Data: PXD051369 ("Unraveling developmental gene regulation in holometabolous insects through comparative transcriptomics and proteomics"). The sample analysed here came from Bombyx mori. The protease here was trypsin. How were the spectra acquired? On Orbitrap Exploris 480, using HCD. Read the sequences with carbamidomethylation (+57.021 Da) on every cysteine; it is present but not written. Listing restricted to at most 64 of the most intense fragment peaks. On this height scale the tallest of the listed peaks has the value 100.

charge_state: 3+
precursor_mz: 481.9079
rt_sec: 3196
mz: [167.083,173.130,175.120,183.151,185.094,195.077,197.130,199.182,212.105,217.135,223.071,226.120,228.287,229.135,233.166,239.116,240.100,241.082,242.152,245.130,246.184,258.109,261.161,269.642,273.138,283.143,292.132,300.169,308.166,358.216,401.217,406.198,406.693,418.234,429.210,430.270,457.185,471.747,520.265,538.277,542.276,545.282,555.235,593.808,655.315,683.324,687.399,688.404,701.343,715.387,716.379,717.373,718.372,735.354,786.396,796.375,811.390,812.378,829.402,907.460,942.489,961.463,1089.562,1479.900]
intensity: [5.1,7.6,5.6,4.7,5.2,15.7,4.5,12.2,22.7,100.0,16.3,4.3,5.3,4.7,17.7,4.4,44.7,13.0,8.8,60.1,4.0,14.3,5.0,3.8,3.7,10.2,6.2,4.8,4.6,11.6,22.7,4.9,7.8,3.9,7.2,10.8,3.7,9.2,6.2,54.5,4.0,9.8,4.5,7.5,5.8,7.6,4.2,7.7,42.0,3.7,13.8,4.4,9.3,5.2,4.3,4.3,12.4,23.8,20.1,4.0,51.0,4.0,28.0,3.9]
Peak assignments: y2 +H(+15.99)K 300.17; y3 +T 401.22; y4 +H 538.28; y4++ 269.64; y5 +Y 701.34; y6 +Q 829.40; y7 +L 942.49; y7++ 471.75; y8 +F 1089.56; y8++ 545.28; y9++ +P 593.81; b2 +EQ 258.11; y2-NH3 283.14; y4-H2O 520.27; y6-H2O 811.39; y6-NH3 812.38; y6-H2O++ 406.20; y6-NH3++ 406.69; b2-H2O 240.10; b2-NH3 241.08; internal PF-CO 217.14; internal QP 226.12; internal FL-CO 233.17; internal HT 239.12; internal LQ 242.15; internal PF 245.13; internal FL 261.16; internal QY 292.13; internal PFL 358.22; internal LQYH 542.28; internal YHTH(+15.99) 555.24; internal PFLQYH 786.40
Call: EQPFLQYHTH(+15.99)K, probability 75%
Precursor neutral mass: 1442.702 Da